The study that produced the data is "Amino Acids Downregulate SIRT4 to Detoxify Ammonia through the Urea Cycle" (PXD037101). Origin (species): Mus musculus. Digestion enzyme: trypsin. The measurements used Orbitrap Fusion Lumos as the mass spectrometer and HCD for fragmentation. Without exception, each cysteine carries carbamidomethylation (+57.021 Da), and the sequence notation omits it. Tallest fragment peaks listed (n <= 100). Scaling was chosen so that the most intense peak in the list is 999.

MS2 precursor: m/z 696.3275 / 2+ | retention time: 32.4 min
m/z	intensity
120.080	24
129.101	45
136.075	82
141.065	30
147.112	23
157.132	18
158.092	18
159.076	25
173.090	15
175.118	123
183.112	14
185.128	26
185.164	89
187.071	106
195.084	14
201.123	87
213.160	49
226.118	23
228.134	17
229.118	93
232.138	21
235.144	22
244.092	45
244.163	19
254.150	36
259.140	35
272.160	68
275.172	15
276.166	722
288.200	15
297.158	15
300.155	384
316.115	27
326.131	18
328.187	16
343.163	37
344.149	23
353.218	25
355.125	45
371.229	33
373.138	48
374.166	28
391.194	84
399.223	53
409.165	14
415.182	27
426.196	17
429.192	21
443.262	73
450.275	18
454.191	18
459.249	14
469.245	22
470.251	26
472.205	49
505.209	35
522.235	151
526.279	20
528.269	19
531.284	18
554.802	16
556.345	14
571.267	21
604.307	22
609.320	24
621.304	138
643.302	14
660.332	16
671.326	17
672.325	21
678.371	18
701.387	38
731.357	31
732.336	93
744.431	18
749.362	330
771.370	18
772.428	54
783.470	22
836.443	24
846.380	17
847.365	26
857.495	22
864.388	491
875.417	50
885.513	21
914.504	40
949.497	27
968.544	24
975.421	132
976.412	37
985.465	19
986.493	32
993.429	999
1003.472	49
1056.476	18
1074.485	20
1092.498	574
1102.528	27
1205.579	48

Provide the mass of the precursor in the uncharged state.
1390.640 Da. Working: subtract the proton mass 1.00728 from the m/z, then multiply by 2.

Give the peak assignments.
175.118 y(1) +R, 276.166 y(2) +T, 391.194 y(3) +D, 522.235 y(4) +M, 621.304 y(5) +V, 749.362 y(6) +Q, 864.388 y(7) +N(+0.98), 993.429 y(8) +E, 1092.498 y(9) +V, 1205.579 y(10) +I, 187.071 b(2) +AD, 300.155 b(3) +I, 399.223 b(4) +V, 528.269 b(5) +E, 158.092 y(1)-NH3, 259.140 y(2)-NH3, 374.166 y(3)-NH3, 505.209 y(4)-NH3, 731.357 y(6)-H2O, 732.336 y(6)-NH3, 846.380 y(7)-H2O, 847.365 y(7)-NH3, 975.421 y(8)-H2O, 976.412 y(8)-NH3, 1074.485 y(9)-H2O, 159.076 a(2), 272.160 a(3), 371.229 a(4), 185.164 internal IV-CO, 201.123 internal DI-CO, 213.160 internal IV, 228.134 internal QV, 229.118 internal DI, 244.092 internal N(+0.98)Q, 328.187 internal DIV, 343.163 internal N(+0.98)QV, 355.125 internal EN(+0.98)Q-H2O, 373.138 internal EN(+0.98)Q, 472.205 internal VEN(+0.98)Q

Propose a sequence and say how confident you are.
{"ADIVEN(+0.98)QVMDTR": 0.99}

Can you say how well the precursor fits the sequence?
m/z calculated: 696.3272. Resulting error: +0.4 ppm.